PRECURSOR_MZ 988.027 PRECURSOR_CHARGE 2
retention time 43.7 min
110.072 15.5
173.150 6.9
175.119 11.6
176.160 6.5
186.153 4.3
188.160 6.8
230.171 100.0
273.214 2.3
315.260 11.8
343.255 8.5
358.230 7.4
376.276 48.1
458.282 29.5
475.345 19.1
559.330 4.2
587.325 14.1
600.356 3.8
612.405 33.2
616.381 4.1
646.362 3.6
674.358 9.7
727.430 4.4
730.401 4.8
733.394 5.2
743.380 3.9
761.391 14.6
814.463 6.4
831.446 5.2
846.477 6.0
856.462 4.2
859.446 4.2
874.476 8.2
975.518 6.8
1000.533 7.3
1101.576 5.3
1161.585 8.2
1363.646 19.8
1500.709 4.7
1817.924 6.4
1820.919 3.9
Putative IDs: {"(tmt)-IDESSLTGESDHVK(tmt)": "99%"}
Mods: a TMT 6/10/11-plex tag on the N-terminus and a TMT 6/10/11-plex tag on K14; Chemical formula: C78[13C]8H141N19[15N]2O31; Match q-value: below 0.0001; Measured neutral mass: 1974.039 Da
Assignments:
y1: 376.276
y2: 475.345
y3: 612.405
y4: 727.430
y5: 814.463
y7: 1000.533
y8: 1101.576
b1: 343.255
b2: 458.282
b3: 587.325
b4: 674.358
b5: 761.391
b6: 874.476
b7: 975.518
b9: 1161.585
b11: 1363.646
b12: 1500.709
b5-H2O: 743.380
b6-H2O: 856.462
a1: 315.260
a3: 559.330
a4: 646.362
a5: 733.394
a6: 846.477
immonium H: 110.072
intact tag: 230.171

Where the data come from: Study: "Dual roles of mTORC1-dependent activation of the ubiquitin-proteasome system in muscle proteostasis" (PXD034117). Species sampled: Mus musculus. Sample details: material: skeletal muscle. The peptides result from digestion with trypsin. Recorded on Q Exactive HF.